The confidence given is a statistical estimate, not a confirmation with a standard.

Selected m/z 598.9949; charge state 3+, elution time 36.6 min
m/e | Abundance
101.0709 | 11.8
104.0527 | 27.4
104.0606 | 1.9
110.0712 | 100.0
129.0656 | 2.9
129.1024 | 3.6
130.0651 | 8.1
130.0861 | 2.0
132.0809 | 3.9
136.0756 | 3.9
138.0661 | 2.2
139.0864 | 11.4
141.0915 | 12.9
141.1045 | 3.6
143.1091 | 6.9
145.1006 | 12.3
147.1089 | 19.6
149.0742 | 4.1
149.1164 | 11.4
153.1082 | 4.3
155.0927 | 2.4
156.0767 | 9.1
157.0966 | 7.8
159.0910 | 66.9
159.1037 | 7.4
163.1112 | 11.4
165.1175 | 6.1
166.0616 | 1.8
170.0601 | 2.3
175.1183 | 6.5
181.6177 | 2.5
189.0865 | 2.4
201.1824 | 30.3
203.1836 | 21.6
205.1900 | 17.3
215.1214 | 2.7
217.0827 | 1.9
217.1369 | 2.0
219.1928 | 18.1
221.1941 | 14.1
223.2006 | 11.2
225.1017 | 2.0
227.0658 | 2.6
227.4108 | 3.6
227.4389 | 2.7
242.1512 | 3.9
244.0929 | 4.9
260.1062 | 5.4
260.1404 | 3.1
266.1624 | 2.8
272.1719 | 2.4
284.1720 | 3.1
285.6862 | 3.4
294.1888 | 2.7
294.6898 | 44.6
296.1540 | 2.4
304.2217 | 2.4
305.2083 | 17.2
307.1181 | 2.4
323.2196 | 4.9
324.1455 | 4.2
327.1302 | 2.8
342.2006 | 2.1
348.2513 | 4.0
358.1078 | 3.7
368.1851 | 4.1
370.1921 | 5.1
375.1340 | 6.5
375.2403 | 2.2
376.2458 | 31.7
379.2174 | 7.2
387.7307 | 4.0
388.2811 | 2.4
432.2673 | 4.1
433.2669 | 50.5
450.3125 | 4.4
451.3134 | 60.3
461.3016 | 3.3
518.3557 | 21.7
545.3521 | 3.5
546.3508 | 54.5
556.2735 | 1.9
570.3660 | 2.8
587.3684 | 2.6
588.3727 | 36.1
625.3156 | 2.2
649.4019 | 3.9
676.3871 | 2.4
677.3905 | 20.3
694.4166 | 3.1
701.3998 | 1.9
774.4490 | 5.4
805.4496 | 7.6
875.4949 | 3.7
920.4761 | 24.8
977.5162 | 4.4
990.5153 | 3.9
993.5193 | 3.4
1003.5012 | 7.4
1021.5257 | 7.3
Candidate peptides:
- [+304.2054]-AGIMQDTWHK[+304.2054]: 0.99
Calculated monoisotopic mass: 1793.9708 Da
Intensity explained: 61%
Species: Capra hircus
Measured neutral mass: 1793.963 Da
Labelled peaks: 101.0709 -> imm. Q, 104.0527 -> imm. M, 110.0712 -> imm. H, 159.0910 -> imm. W, 244.0929 -> internal QD, 260.1062 -> internal MQ, 294.6898 -> y2 2+, 305.2083 -> whole tag, 324.1455 -> internal WH, 348.2513 -> a1, 376.2458 -> b1, 379.2174 -> y3-NH3 2+, 387.7307 -> y3 2+, 433.2669 -> b2, 451.3134 -> y1, 518.3557 -> a3, 546.3508 -> b3, 570.3660 -> y2-H2O, 588.3727 -> y2, 625.3156 -> y7 2+, 677.3905 -> b4, 774.4490 -> y3, 805.4496 -> b5, 875.4949 -> y4, 920.4761 -> b6, 990.5153 -> y5, 993.5193 -> a7, 1003.5012 -> b7-H2O, 1021.5257 -> b7

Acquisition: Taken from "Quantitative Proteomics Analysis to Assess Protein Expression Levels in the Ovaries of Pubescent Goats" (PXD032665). The sample was prepared from Capra hircus. Sample details: strain: Anhui white goat; material: ovary; itraq mix: prepubertal and pubertal ovaries. Digest: trypsin. Acquisition was done on Q Exactive HF.